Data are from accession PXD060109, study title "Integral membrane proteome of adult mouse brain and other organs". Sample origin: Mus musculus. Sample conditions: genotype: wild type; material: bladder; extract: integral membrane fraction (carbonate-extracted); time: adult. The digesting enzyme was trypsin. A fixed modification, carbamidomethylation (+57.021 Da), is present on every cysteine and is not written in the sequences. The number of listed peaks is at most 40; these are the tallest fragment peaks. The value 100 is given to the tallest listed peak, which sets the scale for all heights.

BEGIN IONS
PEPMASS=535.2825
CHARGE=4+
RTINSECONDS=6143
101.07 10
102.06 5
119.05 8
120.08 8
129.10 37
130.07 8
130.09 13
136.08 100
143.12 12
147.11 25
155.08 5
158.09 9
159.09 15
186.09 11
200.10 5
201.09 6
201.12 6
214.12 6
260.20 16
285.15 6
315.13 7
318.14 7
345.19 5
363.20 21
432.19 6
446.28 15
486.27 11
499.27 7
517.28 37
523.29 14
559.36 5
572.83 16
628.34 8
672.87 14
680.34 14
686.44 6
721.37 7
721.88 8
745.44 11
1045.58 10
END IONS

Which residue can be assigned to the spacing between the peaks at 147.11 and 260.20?
It works out to 113.09, which fits leucine or isoleucine (L/I) (residue mass 113.08).

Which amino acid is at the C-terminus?
Lysine, i.e. K.

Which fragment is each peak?
ion	m/z
y1	147.11
y2	260.20
y3	446.28
y4	559.36
y5	745.44
y8	1045.58
y8++	523.29
y9++	572.83
y11++	672.87
b3	363.20
b5	517.28
b6	680.34
y1-H2O	129.10
y1-NH3	130.09
y7-NH3++	486.27
y10-H2O++	628.34
y12-NH3++	721.37
b3-H2O	345.19
b5-H2O	499.27
internal PG	155.08
internal NA-CO	158.09
internal NA	186.09
internal AE	201.09
internal NAE	315.13
internal PGY	318.14
internal PGYN	432.19
immonium E	102.06
immonium Y	136.08
immonium W	159.09
y12-NH3++ 13C	721.88

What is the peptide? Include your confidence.
KYAPGYNAEVGDKWIWLK
Match probability: 0.99

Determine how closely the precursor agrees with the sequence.
Against the calculated m/z of 535.2822, the error is +0.6 ppm.

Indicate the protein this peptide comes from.
NADH dehydrogenase [ubiquinone] 1 alpha subcomplex subunit 10, mitochondrial (Ndufa10, Q99LC3), residues 338 to 355.

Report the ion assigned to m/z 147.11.
Identity of m/z 147.11: y1 - the last residue (K), charge 1+.

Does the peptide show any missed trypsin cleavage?
2: after K1 and K13.